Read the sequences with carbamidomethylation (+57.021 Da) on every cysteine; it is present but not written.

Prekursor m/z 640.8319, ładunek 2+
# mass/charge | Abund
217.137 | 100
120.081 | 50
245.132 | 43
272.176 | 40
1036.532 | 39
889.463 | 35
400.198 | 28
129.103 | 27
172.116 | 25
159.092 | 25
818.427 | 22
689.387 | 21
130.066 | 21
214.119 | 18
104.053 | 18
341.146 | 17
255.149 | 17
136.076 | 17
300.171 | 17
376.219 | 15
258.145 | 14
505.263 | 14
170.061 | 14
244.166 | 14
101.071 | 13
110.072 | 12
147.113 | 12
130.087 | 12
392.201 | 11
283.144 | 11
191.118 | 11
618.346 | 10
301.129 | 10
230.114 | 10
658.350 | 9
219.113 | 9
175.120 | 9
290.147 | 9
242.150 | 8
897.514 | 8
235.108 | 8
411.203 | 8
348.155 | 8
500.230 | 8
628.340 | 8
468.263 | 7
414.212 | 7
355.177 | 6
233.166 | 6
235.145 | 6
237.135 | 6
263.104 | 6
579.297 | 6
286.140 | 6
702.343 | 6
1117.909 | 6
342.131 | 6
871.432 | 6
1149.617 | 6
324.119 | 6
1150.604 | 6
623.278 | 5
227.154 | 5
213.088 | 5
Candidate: MLFAEALETQK (confidence 0.99)
Calculated mass: 1279.6482 Da; Error: +0.8 ppm; Share of listed intensity explained: 52%; Backbone bonds with an ion: 9 of 10; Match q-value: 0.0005
Assigned peaks:
* 147.113 = y1
* 376.219 = y3
* 505.263 = y4
* 618.346 = y5
* 689.387 = y6
* 818.427 = y7
* 889.463 = y8
* 1036.532 = y9
* 1149.617 = y10
* 245.132 = b2
* 392.201 = b3
* 129.103 = y1-H2O
* 130.087 = y1-NH3
* 258.145 = y2-NH3
* 217.137 = a2
* 191.118 = FA-CO internal
* 219.113 = FA internal
* 230.114 = TQ internal
* 348.155 = FAE internal
* 101.071 = immonium Q
* 104.053 = immonium M
* 120.081 = immonium F

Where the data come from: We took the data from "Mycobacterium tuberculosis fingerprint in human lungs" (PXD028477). Organisms in this study: Homo sapiens and Mycobacterium tuberculosis H37Rv. Recorded for this sample: material: exhaled breath condensate; extract: total protein, trypsin digest. Protein digestion was performed with trypsin. Which instrument? Q Exactive HF-X.